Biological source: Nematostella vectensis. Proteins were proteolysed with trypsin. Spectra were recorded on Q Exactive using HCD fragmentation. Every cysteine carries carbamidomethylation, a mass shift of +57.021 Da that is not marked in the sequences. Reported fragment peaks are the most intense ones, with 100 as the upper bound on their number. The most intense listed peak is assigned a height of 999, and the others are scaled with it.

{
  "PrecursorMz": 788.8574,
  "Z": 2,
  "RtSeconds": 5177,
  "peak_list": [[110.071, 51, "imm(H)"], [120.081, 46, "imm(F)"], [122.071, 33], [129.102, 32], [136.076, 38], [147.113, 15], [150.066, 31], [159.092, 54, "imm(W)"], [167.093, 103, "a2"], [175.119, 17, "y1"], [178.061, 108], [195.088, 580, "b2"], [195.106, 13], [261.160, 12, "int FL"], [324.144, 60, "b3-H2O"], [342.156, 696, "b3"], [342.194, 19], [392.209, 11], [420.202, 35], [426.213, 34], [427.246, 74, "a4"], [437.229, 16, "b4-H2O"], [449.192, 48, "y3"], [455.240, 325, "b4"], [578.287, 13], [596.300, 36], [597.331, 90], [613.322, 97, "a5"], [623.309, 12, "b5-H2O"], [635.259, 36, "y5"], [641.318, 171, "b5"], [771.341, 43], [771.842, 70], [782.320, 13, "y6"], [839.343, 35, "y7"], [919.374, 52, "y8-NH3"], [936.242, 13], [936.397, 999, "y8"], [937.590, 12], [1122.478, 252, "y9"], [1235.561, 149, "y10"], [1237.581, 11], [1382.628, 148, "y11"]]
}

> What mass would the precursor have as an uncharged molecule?
The neutral mass is 1575.700 Da, from (m/z − 1.00728) × 2.

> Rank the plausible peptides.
{"GHFLWPGFGENCR": "99%"}

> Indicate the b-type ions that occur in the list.
b2, b3, b4 and b5.